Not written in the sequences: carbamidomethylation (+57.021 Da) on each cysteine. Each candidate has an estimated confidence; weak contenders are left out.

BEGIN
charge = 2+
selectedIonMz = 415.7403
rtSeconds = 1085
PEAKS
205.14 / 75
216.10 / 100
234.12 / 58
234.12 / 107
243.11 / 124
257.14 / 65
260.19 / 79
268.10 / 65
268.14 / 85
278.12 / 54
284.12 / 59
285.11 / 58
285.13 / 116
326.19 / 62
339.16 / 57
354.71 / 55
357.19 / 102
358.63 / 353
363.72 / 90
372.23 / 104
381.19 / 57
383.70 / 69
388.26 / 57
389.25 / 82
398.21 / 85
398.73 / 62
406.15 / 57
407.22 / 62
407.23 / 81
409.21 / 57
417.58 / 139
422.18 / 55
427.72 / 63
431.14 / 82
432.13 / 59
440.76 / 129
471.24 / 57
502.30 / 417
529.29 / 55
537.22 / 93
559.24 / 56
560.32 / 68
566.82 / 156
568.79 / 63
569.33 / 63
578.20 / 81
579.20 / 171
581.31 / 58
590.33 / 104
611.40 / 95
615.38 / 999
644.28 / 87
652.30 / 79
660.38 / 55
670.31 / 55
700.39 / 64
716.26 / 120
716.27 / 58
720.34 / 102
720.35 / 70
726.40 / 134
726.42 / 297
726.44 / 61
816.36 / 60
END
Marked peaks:
y2: 260.19
y3: 388.26
y4: 502.30
y5: 615.38
y6++: 372.23
b2: 216.10
y6-NH3: 726.42
precursor-NH3++: 407.23
Hits:
#1 SQINQIK	95%
Chemical formula: C35H63N11O12
Monoisotopic mass: 829.4658 Da
Mass error: +0.3 ppm
Bond coverage: 5 of 6
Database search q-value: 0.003
Protein: MalT-like TPR region domain-containing protein (NEF87_001244, A0ABY6HQV6)
Order not fixed by the main ion series: I6-K7

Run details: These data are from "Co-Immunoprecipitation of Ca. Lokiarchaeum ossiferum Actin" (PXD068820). The sample is from Candidatus Lokiarchaeum ossiferum. Sample conditions: material: formaldehyde-crosslinked cell lysate; treatment: IgG beads (control); extract: immunoprecipitation, on-bead digest. Proteolysis: trypsin. Source instrument: timsTOF HT.